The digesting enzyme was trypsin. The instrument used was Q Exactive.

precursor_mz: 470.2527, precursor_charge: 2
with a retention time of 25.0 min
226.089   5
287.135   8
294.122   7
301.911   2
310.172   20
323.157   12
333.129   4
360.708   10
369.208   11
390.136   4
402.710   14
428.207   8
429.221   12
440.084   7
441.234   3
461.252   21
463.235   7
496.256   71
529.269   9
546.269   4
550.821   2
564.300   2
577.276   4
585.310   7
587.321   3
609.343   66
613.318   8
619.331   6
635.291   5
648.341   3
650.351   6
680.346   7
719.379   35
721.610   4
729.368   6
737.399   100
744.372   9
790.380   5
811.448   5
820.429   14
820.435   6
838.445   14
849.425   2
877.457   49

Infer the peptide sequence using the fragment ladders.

The precursor m/z of 470.2527 at charge 2+ translates to a neutral mass of 938.491 Da.

y ladder (C-terminus first), start = water + proton (19.018):
y2 310.172: +291.154 = a mass that would fit K + Y
y3 496.256: +186.084 = W
y4 609.343: +113.087 = L/I
y5 737.399: +128.056 = Q
y6 838.445: +101.046 = T
From the last y ion up to MH+: 101.05 = T

These singly charged ions give only part of the sequence: TTQLW[291.154]. Read L as L or I.

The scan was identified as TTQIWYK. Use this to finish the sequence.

YK accounts for the 291.154 gap (calc. 291.158).
Whole peptide: calculated 938.486 Da, measured 938.491.

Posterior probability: 0.99
Peak identities: 310.172 y2 | 369.208 y5^2 | 461.252 prec-H2O^2 | 463.235 int IWY | 496.256 y3 | 609.343 y4 | 737.399 y5 | 820.435 y6-H2O | 838.445 y6